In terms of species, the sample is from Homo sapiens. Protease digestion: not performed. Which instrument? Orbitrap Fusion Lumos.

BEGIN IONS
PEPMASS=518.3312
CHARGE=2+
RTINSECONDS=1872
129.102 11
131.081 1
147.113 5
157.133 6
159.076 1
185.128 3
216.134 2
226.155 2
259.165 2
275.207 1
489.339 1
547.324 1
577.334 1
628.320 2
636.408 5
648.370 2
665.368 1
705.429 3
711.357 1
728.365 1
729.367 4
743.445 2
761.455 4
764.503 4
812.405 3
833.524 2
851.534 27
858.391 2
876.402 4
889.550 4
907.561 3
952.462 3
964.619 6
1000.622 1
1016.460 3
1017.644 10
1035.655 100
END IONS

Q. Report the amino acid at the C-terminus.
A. K, lysine.

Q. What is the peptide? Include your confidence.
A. ALSKFTLKK - very strong, 99%

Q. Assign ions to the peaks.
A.
ion	m/z
y1	147.11
y2	275.21
y4	489.34
y5	636.41
y6	764.50
y7	851.53
y8	964.62
b2	185.13
b5	547.32
b6	648.37
b7	761.46
b8	889.55
y1-H2O	129.10
y7-H2O	833.52
b7-H2O	743.45
a2	157.13
p	1035.66